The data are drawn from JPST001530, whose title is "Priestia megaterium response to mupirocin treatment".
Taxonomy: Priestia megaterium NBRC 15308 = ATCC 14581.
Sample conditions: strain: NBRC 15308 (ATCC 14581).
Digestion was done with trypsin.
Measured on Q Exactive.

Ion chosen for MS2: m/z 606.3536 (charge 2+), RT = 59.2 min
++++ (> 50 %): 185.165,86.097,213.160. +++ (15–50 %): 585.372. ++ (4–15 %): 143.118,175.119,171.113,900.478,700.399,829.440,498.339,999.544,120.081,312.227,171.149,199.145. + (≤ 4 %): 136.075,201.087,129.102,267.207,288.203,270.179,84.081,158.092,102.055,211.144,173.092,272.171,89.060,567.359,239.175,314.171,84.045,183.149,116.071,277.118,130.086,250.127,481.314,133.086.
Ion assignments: y1 +R at 175.119; y2 +L at 288.203; y4 +PL at 498.339; y5 +S at 585.372; y6 +D at 700.399; y7 +E at 829.440; y8 +A at 900.478; y9 +V at 999.544; b2 +IV at 213.160; b3 +V at 312.227; y1-17 at 158.092; y4-17 at 481.314; y5-18 at 567.359; a2 at 185.165; internal-VA-28 at 143.118; internal-VA at 171.113; internal-VV-28 at 171.149; internal-AE-28 at 173.092; internal-PL-28 at 183.149; internal-VV at 199.145; internal-AE at 201.087; internal-PL at 211.144; internal-VVA at 270.179; immonium E-18 at 84.045; immonium L/I at 86.097; immonium E at 102.055
What it could be:
1. IVVAEDSPLLR 99%
Formula: C54H94N14O17 | Precursor error: +0.4 ppm | Share of listed intensity explained: 93% | Cleavages seen: 8 of 10 | Protein: Response regulator (BG04_3610, A0A0B6AW30) | Location: 176-186 | Observed mass: 1210.693 Da | Residues the ladder does not order: I1-V2, P8-L9